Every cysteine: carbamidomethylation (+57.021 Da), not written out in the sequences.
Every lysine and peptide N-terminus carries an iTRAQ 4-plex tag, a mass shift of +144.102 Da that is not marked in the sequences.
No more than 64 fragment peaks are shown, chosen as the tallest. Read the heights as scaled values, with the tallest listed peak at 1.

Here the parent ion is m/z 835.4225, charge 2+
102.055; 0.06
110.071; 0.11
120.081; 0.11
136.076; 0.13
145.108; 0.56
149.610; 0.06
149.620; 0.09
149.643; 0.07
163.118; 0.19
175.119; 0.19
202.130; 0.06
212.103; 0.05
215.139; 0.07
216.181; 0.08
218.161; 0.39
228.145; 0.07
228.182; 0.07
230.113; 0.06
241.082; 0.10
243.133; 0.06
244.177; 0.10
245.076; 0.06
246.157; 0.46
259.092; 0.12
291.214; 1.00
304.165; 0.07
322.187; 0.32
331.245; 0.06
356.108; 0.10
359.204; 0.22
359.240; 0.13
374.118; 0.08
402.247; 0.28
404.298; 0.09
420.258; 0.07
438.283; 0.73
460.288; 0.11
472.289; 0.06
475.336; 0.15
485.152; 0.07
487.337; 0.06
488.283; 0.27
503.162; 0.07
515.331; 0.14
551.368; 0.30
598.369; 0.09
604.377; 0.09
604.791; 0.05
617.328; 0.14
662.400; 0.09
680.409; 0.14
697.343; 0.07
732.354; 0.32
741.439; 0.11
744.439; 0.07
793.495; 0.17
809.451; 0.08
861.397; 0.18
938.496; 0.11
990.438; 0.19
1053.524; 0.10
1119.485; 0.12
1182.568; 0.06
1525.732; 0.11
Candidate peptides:
1) TLEEDEEELFK | very high
Precursor error: -2.0 ppm
Intensity explained: 64%
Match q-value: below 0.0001
Taxon: Mus musculus
Neutral mass: 1668.830 Da
Marked peaks: 102.055 [imm. E] | 120.081 [imm. F] | 145.108 [intact tag] | 215.139 [int(LE-CO)] | 218.161 [a1] | 241.082 [int(EE-H2O)] | 243.133 [int(LE)] | 245.076 [int(ED)] | 246.157 [b1] | 259.092 [int(EE)] | 291.214 [y1] | 331.245 [a2] | 356.108 [int(EED-H2O)] | 359.240 [b2] | 374.118 [int(EED)] | 438.283 [y2] | 460.288 [a3] | 488.283 [b3] | 503.162 [int(EEDE)] | 551.368 [y3] | 617.328 [b4] | 662.400 [y4-H2O] | 680.409 [y4] | 732.354 [b5] | 809.451 [y5] | 861.397 [b6] | 938.496 [y6] | 990.438 [b7] | 1053.524 [y7] | 1119.485 [b8] | 1182.568 [y8]

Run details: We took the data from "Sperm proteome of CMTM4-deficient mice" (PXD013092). Organism: Mus musculus. Sample conditions: material: sperm; itraq mix: Cmtm4 knockout and wild type. The sample was digested using trypsin. Acquired on Q Exactive.